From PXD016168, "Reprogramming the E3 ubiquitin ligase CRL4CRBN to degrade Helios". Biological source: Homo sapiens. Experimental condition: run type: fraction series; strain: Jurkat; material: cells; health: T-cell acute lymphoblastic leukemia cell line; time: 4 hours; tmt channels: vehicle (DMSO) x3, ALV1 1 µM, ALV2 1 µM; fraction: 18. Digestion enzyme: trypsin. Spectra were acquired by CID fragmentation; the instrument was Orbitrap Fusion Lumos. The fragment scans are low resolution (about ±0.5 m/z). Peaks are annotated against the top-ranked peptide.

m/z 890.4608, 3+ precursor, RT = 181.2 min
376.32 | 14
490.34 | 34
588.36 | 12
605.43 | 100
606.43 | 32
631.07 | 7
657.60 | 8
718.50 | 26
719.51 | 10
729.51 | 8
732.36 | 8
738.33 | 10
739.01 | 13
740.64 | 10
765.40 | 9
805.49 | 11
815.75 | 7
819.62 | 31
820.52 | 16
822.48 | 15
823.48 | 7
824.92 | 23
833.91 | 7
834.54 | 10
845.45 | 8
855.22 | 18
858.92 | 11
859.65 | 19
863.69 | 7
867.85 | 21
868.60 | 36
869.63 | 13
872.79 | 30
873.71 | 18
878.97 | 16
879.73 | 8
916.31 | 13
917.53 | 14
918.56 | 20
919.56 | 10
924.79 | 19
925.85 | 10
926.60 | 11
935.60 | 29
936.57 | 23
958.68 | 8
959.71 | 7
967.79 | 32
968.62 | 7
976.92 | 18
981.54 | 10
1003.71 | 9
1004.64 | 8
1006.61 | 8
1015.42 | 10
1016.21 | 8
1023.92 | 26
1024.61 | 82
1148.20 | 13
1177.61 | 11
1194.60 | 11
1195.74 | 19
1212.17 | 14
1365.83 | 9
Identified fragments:
ion	m/z
y1+ +K[+229.1629]	376.32
y2+ +N	490.34
y3+ +D	605.43
y4+ +L	718.50
y5+ +T	819.62
y7+ +IA	1003.71
y9++ +QE	631.07
y11++ +SQ	738.33
y15++	924.79
b7+	822.48
b8+ +L	935.60
b11+ +STA	1194.60
b15++	833.91
y3-NH3+	588.36
y11-H2O++	729.51
y13-H2O++	815.75
b8-NH3+	918.56
b18-H2O++	967.79
b15-H2O++ or y13++	824.92
y3+ 13C	606.43
y4+ 13C	719.51
y5+ 13C	820.52
b7+ 13C	823.48
b8-NH3+ 13C	919.56
Possible sequences:
1) TQMNSFLLSTASQQEIATLDNK[+229.1629] (very strong)
Theoretical neutral mass: 2668.3581 Da
Intensity explained: 45%
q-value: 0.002
Source protein: SWI/SNF-related matrix-associated actin-dependent regulator of chromatin subfamily D member 1 (SMARCD1, Q96GM5)
Species: Homo sapiens
Order not fixed by the main ion series: T1-L7, S9-A11, S12-Q13, Q14-E15, I16-A17